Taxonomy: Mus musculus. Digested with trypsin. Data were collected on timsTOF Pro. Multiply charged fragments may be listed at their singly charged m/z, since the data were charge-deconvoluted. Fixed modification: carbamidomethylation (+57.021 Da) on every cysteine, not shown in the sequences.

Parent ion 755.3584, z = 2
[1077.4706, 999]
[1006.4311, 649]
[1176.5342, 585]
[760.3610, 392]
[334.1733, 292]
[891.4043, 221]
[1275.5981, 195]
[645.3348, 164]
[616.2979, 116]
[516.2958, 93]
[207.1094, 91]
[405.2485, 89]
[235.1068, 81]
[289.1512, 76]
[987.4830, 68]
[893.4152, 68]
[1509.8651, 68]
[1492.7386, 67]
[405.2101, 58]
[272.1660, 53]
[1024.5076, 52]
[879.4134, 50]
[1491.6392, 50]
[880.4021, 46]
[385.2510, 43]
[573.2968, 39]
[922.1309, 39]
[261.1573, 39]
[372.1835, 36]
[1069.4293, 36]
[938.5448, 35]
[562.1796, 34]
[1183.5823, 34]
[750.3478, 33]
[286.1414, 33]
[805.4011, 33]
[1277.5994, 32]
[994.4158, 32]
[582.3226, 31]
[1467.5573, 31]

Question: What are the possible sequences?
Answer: AYVVADMDEMLPR (near certain, 99%)

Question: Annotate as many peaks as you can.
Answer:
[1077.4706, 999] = y9
[1006.4311, 649] = y8
[1176.5342, 585] = y10
[760.3610, 392] = y6
[334.1733, 292] = b3
[891.4043, 221] = y7
[1275.5981, 195] = y11
[645.3348, 164] = y5
[616.2979, 116] = unknown
[516.2958, 93] = y4
[207.1094, 91] = a2
[405.2485, 89] = unknown
[235.1068, 81] = b2
[289.1512, 76] = unknown
[987.4830, 68] = unknown
[893.4152, 68] = unknown
[1509.8651, 68] = unknown
[1492.7386, 67] = unknown
[405.2101, 58] = unknown
[272.1660, 53] = unknown
[1024.5076, 52] = unknown
[879.4134, 50] = unknown
[1491.6392, 50] = unknown
[880.4021, 46] = unknown
[385.2510, 43] = y3
[573.2968, 39] = unknown
[922.1309, 39] = unknown
[261.1573, 39] = unknown
[372.1835, 36] = unknown
[1069.4293, 36] = unknown
[938.5448, 35] = unknown
[562.1796, 34] = unknown
[1183.5823, 34] = unknown
[750.3478, 33] = b7
[286.1414, 33] = unknown
[805.4011, 33] = unknown
[1277.5994, 32] = unknown
[994.4158, 32] = b9
[582.3226, 31] = unknown
[1467.5573, 31] = unknown

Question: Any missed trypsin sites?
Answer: Zero.

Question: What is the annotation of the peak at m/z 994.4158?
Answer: m/z 994.4158: b9, the first 9 residues (AYVVADMDE), charge 1+.

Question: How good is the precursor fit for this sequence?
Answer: The mass error is +1.3 ppm, as the calculated m/z is 755.3574.

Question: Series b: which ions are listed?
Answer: b2, b3, b7 and b9.